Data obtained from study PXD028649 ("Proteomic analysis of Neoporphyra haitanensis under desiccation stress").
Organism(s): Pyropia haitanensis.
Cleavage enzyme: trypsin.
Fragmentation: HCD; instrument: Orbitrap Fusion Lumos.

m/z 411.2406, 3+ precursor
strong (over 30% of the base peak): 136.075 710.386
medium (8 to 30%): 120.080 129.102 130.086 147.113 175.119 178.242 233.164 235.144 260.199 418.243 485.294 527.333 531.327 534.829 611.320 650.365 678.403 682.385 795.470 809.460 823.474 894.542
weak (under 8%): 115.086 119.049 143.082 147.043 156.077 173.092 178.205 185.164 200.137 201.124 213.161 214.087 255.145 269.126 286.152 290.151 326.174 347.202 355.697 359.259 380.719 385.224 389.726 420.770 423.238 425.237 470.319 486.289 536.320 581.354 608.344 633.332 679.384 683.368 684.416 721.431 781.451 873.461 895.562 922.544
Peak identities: 129.102 is y1-18, 130.086 is y1-17, 136.075 is immonium Y, 147.113 is y1, 235.144 is a2, 260.199 is y2, 326.174 is int(PVE), 359.259 is y3, 385.224 is int(VER), 420.770 is y7^2+, 485.294 is y8^2+, 534.829 is y9^2+, 684.416 is y6, 873.461 is b7
Interpretation: YVERPVEVIK
Chance of being right: 99%
PTMs: none
Chemical formula: C57H94N14O16
Mass error: +2.2 ppm
Explained intensity: 39%
Bond coverage: 7 of 9
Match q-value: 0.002
Residues whose order the peaks leave open: P5-E7